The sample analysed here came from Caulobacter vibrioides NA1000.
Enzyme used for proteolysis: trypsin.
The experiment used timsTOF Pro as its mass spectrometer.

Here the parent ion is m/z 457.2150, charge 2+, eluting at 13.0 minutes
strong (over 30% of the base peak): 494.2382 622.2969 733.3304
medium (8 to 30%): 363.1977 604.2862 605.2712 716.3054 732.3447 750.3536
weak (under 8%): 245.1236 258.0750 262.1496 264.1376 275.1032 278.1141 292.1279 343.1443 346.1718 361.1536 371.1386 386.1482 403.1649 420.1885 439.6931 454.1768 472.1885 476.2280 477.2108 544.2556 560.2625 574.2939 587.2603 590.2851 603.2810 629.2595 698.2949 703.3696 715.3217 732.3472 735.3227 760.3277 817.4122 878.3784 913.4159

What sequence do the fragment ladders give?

The precursor ion (m/z 457.2150, charge 2+) has a neutral mass of 912.415 Da.

y ladder as read from the C-terminus, with water plus a proton (19.018) as the base:
y2 262.1496: +243.1318 = perhaps D + K, or R + S (order unknown)
y3 363.1977: +101.0481 = T
y4 494.2382: +131.0405 = M
y5 622.2969: +128.0587 = Q
y6 750.3536: +128.0567 = Q
Going from the last y ion to the whole peptide (MH+): 163.07 = Y

The b ladder begins at 1.007 (a proton) and is read from the N-terminus:
b2 292.1279: +291.1206 = perhaps Q + Y (order unknown)
b3 420.1885: +128.0606 = Q

Result: YQQMT[243.1318], incomplete where a mass is shown.

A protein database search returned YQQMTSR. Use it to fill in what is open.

243.1318 = SR (calculated 243.133)
Peptide mass: 912.412 Da (calculated).

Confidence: almost certain, 99%
Ions assigned: y2 at 262.1496 | y3 at 363.1977 | y4 at 494.2382 | y5 at 622.2969 | y6 at 750.3536 | b2 at 292.1279 | b3 at 420.1885 | y2-NH3 at 245.1236 | y3-NH3 at 346.1718 | y4-H2O at 476.2280 | y4-NH3 at 477.2108 | y5-H2O at 604.2862 | y5-NH3 at 605.2712 | y6-H2O at 732.3447 | y6-NH3 at 733.3304 | b2-NH3 at 275.1032 | b3-NH3 at 403.1649 | precursor at 913.4159 | int(QMT-H2O) at 343.1443 | int(QMT) at 361.1536